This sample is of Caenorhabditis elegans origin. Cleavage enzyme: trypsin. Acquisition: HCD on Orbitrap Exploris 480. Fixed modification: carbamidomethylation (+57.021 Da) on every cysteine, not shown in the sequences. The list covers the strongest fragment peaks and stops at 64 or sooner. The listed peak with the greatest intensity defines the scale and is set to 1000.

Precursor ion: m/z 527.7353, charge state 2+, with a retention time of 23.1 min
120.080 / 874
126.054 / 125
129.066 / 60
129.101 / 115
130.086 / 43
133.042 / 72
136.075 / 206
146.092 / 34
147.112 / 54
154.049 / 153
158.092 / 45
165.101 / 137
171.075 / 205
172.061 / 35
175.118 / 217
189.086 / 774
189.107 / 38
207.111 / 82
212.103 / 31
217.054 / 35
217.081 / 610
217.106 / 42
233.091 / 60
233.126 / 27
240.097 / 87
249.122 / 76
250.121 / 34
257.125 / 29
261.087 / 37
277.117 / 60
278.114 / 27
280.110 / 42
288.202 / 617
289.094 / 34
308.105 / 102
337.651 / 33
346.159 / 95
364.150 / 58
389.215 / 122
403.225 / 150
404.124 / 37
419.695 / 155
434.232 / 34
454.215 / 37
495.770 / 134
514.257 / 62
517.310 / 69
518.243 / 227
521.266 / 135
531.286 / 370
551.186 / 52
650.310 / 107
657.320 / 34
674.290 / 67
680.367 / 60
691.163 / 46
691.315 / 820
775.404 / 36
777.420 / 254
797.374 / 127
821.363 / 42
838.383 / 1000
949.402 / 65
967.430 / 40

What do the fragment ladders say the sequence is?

The precursor, m/z 527.7353 with charge state 2+, has neutral mass 1053.456 Da.

The y series is read from the C-terminus and starts from water plus a proton (19.018):
y1 175.118: +156.100 = R
y2 288.202: +113.084 = L/I
y3 403.225: +115.023 = D
y4 531.286: +128.061 = Q
y5 691.315: +160.029 = C(+57.02)
y6 838.383: +147.068 = F
y7 967.430: +129.047 = E
Subtract the last y ion from the whole peptide (MH+): 87.03 = S

b ions read from the N-terminal end; the starting point is a proton (1.007):
b2 217.081: +216.074 = tentatively D + T, or E + S, order unknown
b3 364.150: +147.069 = F

The spectrum matches SEFCQDLR, whose calculated mass is 1053.455 Da. The steps do not tell L from I, so the letters chosen there are not shown by the ladders.

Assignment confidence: confident
Labelled peaks: 175.118 (y1), 288.202 (y2), 403.225 (y3), 531.286 (y4), 691.315 (y5), 346.159 (y5++), 838.383 (y6), 419.695 (y6++), 967.430 (y7), 217.081 (b2), 364.150 (b3), 158.092 (y1-NH3), 514.257 (y4-NH3), 674.290 (y5-NH3), 337.651 (y5-NH3++), 821.363 (y6-NH3), 189.086 (a2), 249.122 (int(EF-CO)), 277.117 (int(EF)), 280.110 (int(FC-CO)), 289.094 (int(CQ)), 308.105 (int(FC)), 404.124 (int(CQD)), 551.186 (int(FCQD)), 120.080 (Imm-F), 133.042 (Imm-C(cam))